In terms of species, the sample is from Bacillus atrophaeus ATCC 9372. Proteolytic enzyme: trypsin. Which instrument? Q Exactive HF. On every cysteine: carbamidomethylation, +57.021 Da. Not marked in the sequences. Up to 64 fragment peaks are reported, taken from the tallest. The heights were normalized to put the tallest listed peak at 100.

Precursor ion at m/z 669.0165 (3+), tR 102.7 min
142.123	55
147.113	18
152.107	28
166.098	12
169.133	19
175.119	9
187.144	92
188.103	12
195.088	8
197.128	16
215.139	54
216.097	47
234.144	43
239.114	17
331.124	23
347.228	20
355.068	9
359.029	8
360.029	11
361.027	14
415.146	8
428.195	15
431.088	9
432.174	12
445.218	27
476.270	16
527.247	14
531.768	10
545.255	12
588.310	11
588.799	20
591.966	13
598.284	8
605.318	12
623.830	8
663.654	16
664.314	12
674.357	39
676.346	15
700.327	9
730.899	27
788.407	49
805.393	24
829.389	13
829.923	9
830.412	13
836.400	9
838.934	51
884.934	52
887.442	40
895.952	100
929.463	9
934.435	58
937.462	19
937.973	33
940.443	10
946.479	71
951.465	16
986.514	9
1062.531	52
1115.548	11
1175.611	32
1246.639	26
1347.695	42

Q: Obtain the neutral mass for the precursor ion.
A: Applying (m/z − 1.00728) × 3 yields 2004.028 Da.

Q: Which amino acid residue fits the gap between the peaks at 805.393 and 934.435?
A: The step is 129.042; glutamate (E) has residue mass 129.043 and matches it.

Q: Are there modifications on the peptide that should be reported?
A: No modifications to list.

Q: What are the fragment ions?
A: 147.113 = y1 +K, 234.144 = y2 +S, 347.228 = y3 +L, 476.270 = y4 +E, 605.318 = y5 +E, 676.346 = y6 +A, 805.393 = y7 +E, 934.435 = y8 +E, 1062.531 = y9 +K, 531.768 = y9++, 1175.611 = y10 +L, 588.310 = y10++, 1246.639 = y11 +A, 623.830 = y11++, 1347.695 = y12 +T, 674.357 = y12++, 730.899 = y13++ +I, 788.407 = y14++ +D, 838.934 = y15++ +T, 895.952 = y16++ +N, 946.479 = y17++ +T, 215.139 = b2 +LT, 545.255 = b5 +NTD, 887.442 = y16-NH3++, 937.462 = y17-H2O++, 937.973 = y17-NH3++, 197.128 = b2-H2O, 527.247 = b5-H2O, 187.144 = a2, 188.103 = int TN-CO, 216.097 = int TN, 331.124 = int NTD, 432.174 = int TNTD

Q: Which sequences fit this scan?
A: {"LTNTDITALKEEAEELSK": 0.99}